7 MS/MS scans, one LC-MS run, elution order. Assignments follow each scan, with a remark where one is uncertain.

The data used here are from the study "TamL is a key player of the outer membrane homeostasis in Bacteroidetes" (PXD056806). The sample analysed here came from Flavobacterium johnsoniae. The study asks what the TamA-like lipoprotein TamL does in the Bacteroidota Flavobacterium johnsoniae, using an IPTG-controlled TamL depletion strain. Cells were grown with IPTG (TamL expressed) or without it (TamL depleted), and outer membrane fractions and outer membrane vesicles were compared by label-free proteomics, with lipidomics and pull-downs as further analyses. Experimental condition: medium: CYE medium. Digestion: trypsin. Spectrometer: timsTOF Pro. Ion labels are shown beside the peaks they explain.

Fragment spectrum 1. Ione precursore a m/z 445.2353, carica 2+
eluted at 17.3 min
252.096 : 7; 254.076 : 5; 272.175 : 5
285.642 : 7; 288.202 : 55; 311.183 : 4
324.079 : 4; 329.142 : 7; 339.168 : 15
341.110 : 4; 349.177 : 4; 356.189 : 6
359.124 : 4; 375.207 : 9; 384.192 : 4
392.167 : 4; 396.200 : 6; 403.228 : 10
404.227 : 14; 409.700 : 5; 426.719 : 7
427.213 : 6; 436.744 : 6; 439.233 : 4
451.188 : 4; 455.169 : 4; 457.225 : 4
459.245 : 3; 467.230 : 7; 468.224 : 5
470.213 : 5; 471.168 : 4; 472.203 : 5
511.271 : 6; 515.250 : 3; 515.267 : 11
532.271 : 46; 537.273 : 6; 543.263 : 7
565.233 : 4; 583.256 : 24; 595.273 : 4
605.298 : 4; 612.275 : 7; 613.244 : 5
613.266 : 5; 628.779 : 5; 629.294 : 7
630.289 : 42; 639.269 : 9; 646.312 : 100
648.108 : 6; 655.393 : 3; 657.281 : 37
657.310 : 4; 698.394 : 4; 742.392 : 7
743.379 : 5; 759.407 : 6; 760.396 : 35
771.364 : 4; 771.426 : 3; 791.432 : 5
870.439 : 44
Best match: no reliable match

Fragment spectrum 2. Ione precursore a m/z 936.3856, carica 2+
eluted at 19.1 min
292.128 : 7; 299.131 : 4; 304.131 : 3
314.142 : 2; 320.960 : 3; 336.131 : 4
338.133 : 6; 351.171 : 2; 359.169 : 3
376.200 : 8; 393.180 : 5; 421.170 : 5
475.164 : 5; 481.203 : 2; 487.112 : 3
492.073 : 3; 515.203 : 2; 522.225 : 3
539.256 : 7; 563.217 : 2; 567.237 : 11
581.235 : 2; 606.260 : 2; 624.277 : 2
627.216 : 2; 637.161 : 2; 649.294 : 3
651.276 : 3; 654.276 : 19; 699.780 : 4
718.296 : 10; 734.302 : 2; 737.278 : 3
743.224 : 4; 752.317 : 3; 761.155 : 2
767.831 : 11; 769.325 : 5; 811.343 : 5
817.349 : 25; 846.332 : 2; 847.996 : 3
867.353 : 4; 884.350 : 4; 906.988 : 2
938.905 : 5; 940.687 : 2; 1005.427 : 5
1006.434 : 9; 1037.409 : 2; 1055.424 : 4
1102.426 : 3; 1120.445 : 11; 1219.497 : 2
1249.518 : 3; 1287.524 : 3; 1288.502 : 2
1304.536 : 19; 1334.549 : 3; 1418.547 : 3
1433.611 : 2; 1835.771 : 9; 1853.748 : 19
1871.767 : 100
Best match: unassigned

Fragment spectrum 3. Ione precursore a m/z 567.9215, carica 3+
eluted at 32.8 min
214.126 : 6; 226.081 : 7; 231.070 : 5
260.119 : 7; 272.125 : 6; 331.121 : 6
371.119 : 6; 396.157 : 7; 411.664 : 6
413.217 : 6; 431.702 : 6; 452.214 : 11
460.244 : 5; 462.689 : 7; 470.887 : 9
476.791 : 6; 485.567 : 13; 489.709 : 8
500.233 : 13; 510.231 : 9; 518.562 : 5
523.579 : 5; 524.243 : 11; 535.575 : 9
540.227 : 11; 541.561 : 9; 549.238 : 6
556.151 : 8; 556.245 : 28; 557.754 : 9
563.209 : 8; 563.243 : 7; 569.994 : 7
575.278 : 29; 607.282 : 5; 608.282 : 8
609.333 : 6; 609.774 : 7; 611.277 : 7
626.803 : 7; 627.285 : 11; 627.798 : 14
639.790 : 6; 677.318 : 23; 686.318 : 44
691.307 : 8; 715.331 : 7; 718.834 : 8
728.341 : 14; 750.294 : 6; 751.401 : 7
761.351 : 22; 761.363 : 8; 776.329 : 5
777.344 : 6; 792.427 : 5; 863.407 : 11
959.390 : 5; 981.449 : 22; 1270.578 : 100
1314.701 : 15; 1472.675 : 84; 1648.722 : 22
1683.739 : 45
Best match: no reliable match

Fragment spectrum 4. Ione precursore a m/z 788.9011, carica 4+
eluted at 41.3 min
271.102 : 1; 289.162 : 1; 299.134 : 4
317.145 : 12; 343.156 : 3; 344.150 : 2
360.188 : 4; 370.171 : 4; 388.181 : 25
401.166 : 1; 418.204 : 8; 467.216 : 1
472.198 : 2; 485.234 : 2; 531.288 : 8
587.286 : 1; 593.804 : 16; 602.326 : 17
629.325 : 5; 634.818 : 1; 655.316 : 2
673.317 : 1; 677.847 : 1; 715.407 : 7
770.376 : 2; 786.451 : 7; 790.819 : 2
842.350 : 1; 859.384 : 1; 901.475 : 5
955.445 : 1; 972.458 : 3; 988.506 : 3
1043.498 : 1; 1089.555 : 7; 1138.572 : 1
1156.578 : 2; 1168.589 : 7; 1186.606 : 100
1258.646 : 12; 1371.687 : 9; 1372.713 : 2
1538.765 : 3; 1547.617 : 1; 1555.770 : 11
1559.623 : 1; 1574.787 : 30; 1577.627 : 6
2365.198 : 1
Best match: no confident match
Seems to contain ions of: TTNAPTSDALALENR, charge 2, m/z 787.40; its peaks: y2 289.162, b3 317.145, b4 388.181, y3 418.204, b5 485.234, y4 531.288, y5 602.326, b7 673.317, y6 715.407, y7 786.451, b9 859.384, y8 901.475, b10 972.458, y9 988.506, b11 1043.498, y10 1089.555, b12 1156.578, y11 1186.606, y13 1371.687

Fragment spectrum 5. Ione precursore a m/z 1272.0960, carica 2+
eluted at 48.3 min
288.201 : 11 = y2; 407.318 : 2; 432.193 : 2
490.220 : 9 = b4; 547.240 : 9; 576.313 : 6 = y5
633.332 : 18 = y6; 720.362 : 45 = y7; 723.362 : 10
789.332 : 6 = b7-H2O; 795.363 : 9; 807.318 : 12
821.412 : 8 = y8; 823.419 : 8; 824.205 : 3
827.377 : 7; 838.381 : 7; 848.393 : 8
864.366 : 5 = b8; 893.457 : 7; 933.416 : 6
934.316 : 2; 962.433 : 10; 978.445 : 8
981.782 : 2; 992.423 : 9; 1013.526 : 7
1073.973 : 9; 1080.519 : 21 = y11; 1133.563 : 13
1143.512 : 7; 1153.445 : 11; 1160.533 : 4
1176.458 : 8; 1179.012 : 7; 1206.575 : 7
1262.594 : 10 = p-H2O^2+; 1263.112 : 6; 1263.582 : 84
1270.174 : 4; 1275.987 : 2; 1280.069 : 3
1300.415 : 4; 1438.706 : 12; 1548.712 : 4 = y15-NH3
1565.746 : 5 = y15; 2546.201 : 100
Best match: MMLNESTGIQTQQTSATSGNSSIR with an M+1 precursor 90%

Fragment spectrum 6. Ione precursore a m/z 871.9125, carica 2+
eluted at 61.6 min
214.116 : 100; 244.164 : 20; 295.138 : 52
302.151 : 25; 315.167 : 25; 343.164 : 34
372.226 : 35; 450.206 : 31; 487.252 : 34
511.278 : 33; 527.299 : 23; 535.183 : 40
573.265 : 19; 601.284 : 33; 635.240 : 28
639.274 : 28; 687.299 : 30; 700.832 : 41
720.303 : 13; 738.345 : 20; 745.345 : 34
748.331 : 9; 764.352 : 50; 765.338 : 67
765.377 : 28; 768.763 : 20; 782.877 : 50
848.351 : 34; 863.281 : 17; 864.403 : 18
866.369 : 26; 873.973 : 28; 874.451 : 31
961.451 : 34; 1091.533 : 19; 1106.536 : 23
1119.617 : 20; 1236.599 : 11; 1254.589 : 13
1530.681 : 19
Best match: no reliable match

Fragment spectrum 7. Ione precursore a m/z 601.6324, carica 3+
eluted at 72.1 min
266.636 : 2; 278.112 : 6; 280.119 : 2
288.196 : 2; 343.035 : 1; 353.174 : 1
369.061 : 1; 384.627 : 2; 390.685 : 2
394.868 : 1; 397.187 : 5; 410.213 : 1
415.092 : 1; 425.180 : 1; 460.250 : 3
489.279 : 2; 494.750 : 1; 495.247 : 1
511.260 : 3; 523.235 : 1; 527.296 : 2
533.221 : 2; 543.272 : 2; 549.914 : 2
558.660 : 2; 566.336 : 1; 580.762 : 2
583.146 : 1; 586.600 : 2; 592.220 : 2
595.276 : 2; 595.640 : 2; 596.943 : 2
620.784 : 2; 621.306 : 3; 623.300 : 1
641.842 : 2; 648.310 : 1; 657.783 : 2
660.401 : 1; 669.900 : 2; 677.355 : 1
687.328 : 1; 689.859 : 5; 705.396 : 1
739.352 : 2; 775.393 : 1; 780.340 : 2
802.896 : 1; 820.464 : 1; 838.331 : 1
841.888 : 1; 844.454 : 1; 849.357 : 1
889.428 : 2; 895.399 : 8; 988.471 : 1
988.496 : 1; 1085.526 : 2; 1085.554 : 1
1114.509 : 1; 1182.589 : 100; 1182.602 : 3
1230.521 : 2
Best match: no confident match